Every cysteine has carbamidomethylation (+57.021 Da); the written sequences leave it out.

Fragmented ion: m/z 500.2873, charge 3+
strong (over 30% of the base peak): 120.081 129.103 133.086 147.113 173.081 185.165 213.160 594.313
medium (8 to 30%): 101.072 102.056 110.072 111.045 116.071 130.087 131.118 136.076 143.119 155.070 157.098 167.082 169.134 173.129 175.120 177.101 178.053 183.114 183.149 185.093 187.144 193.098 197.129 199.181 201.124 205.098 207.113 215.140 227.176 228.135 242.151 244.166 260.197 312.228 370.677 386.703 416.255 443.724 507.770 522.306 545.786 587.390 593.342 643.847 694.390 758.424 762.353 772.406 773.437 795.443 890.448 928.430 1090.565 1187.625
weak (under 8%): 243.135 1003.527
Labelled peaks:
m/z 147.113: y1 +K
m/z 260.197: y2 +I
m/z 762.353: y6
m/z 890.448: y7 +K
m/z 1003.527: y8 +L
m/z 1090.565: y9 +S
m/z 545.786: y9 2+
m/z 1187.625: y10 +P
m/z 594.313: y10 2+
m/z 643.847: y11 2+ +V
m/z 213.160: b2 +VI
m/z 312.228: b3 +V
m/z 129.103: y1-H2O
m/z 130.087: y1-NH3
m/z 185.165: a2
m/z 102.056: imm(E)
Candidates, best first:
1. VIVPSLKDEEEIK (prob. 0.99)
Elemental formula: C67H115N15O23; Mass error: +7.4 ppm; Precursor neutral mass: 1497.840 Da

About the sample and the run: Digestion protease: trypsin. Setup: Q Exactive, HCD.